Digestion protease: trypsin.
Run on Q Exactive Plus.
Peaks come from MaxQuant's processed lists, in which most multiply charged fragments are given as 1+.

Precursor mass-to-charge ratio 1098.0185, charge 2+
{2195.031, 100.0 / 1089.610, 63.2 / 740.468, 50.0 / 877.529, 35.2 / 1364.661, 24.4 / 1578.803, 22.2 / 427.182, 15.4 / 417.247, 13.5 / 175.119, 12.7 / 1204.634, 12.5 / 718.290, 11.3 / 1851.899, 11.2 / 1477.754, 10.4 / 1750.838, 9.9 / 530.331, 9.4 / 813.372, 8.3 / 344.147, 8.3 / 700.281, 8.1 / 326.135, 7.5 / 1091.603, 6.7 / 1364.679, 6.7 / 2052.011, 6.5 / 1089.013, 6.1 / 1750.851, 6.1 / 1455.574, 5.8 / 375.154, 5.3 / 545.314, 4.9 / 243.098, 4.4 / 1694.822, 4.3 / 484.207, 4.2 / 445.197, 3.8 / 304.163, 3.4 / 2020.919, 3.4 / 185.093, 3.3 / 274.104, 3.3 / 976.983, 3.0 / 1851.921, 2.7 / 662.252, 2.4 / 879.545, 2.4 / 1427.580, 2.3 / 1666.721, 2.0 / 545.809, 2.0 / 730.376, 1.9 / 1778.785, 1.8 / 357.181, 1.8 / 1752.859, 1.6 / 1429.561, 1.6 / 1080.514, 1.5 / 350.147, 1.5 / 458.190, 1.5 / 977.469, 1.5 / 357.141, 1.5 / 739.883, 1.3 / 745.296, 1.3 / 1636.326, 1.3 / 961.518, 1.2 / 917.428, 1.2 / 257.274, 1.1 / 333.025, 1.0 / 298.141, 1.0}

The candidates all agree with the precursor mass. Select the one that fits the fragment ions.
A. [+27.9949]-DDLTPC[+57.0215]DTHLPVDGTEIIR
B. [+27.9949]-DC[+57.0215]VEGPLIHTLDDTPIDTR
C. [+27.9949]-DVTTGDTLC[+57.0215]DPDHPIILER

Option C. The number of matched b and y ions is 4 for A, 3 for B and 22 for C.

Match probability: 85%
Assigned peaks:
* 175.119 = y1
* 243.098 = b2
* 274.104 = TGD internal
* 304.163 = y2
* 326.135 = b3-H2O
* 344.147 = b3
* 350.147 = PDH internal
* 375.154 = TTGD internal
* 417.247 = y3
* 427.182 = b4-H2O
* 445.197 = b4
* 484.207 = b5-H2O
* 530.331 = y4
* 700.281 = b7-H2O
* 718.290 = b7
* 730.376 = y12-H2O++
* 740.468 = y6
* 813.372 = b8-H2O
* 877.529 = y7
* 976.983 = y17++
* 1089.013 = prec-H2O++
* 1089.610 = y9
* 1204.634 = y10
* 1364.661 = y11
* 1427.580 = a13
* 1455.574 = b13
* 1477.754 = y12
* 1578.803 = y13
* 1750.838 = y15
* 1778.785 = b16
* 1851.899 = y16
* 2020.919 = b18
* 2052.011 = y18
* 2195.031 = prec